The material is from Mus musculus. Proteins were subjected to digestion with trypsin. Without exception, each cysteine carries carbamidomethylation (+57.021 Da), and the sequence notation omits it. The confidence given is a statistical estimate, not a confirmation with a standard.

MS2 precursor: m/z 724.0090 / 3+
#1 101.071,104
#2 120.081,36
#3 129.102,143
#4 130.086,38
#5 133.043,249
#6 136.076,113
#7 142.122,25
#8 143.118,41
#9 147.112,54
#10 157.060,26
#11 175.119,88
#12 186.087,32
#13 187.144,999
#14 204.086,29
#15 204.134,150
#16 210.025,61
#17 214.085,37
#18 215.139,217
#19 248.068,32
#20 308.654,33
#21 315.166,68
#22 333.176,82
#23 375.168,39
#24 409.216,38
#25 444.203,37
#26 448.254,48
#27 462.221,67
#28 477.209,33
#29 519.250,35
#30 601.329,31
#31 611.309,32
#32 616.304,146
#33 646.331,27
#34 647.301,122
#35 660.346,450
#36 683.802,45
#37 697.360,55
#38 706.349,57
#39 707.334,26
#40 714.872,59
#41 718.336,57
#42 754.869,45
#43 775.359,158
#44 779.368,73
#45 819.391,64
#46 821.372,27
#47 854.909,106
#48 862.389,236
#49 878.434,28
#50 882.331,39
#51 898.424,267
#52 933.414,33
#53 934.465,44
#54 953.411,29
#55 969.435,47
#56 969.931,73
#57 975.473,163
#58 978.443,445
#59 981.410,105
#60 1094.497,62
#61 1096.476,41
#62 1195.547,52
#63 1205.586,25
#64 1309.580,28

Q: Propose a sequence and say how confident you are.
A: TLCSAEDRYVLSGAGQEEGK (confident)

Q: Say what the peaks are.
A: 147.112 (y1) | 204.134 (y2) | 333.176 (y3) | 462.221 (y4) | 647.301 (y6) | 718.336 (y7) | 775.359 (y8) | 862.389 (y9) | 975.473 (y10) | 697.360 (y13++) | 754.869 (y14++) | 819.391 (y15++) | 898.424 (y17++) | 978.443 (y18++) | 215.139 (b2) | 375.168 (b3) | 933.414 (b8) | 1096.476 (b9) | 1195.547 (b10) | 854.909 (b16++) | 129.102 (y1-H2O) | 130.086 (y1-NH3) | 315.166 (y3-H2O) | 444.203 (y4-H2O) | 969.435 (y18-H2O++) | 969.931 (y18-NH3++) | 187.144 (a2) | 186.087 (internal GQ) | 248.068 (internal CS) | 101.071 (imm Q) | 133.043 (imm C(cam)) | 136.076 (imm Y)

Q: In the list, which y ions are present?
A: y1, y2, y3, y4, y6, y7, y8, y9, y10, y13, y14, y15, y17 and y18.

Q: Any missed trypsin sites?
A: 1 left uncut: after R8.

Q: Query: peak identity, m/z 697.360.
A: m/z 697.360: y13++, the last 13 residues (RYVLSGAGQEEGK), charge 2+.

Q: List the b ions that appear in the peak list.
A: b2, b3, b8, b9, b10 and b16.